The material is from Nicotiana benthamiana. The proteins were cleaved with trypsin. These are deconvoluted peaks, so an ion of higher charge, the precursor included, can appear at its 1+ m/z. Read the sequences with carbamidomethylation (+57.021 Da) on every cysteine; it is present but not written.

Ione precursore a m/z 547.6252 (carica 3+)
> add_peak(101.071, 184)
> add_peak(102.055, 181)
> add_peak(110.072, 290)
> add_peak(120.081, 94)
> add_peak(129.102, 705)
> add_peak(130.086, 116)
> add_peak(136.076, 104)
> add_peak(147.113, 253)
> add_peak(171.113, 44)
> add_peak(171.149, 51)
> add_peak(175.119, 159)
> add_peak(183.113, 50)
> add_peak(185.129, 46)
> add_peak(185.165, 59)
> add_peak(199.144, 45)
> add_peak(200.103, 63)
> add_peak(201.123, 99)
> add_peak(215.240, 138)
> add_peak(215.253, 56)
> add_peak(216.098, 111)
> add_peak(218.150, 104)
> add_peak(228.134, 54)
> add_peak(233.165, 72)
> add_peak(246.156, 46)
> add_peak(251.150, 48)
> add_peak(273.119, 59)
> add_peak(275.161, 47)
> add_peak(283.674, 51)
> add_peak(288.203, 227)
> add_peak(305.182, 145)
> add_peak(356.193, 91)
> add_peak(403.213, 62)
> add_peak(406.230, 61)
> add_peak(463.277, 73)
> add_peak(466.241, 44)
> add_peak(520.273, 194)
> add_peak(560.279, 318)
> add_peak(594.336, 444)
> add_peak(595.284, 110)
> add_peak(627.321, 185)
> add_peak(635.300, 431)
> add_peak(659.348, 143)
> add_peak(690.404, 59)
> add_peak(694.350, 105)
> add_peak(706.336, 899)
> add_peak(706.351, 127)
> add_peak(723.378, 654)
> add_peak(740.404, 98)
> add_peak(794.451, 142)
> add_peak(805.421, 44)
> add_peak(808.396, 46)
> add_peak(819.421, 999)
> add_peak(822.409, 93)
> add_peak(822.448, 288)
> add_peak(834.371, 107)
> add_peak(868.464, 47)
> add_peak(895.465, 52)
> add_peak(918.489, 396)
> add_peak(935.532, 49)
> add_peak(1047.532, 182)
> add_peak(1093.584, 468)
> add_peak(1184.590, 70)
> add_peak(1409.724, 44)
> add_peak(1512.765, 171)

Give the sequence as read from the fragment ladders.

A neutral mass of 1639.854 Da follows from the precursor at m/z 547.6252 with charge 3+.

For the y series, read from the C-terminus and start from water plus a proton (19.018):
y1 147.113: +128.095 = K
y2 218.150: +71.037 = A
y3 305.182: +87.032 = S
y4 406.230: +101.048 = T
y5 520.273: +114.043 = N
y6 635.300: +115.027 = D
y7 706.336: +71.036 = A
y8 819.421: +113.085 = L/I
y9 918.489: +99.068 = V
y10 1047.532: +129.043 = E
y11 1184.590: +137.058 = H
y? 1512.765: +328.175 = a stretch of undetermined residues
Step from the final y ion to the whole peptide (MH+): 128.10 = K

b series, N-terminal end first, starting from the mass of a proton (1.007):
b? 594.336: +593.329 = a stretch of undetermined residues
b? 723.378: +129.042 = E
b? 822.448: +99.070 = V
b? 935.532: +113.084 = L/I

Result: K<gap 328.175>HEVLADNTSAK, incomplete where a mass is shown. L = Leu or Ile.

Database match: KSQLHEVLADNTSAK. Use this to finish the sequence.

- SQL: calculated 328.175, observed 328.175
Calculated mass 1639.853 Da; observed 1639.854 Da.

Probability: 0.99
Peak labels: 101.071 = immonium Q | 102.055 = immonium E | 110.072 = immonium H | 129.102 = y1-H2O | 130.086 = y1-NH3 | 147.113 = y1 | 185.129 = internal LA | 201.123 = y2-NH3 | 216.098 = internal SQ | 218.150 = y2 | 251.150 = internal LH | 305.182 = y3 | 403.213 = b7-NH3 2+ | 406.230 = y4 | 466.241 = internal SQLH | 520.273 = y5 | 594.336 = b5 | 635.300 = y6 | 706.336 = y7 | 706.351 = b6-NH3 | 723.378 = b6 | 794.451 = a7 | 805.421 = b7-NH3 | 819.421 = y8 | 822.448 = b7 | 918.489 = y9 | 935.532 = b8 | 1047.532 = y10 | 1184.590 = y11 | 1512.765 = y14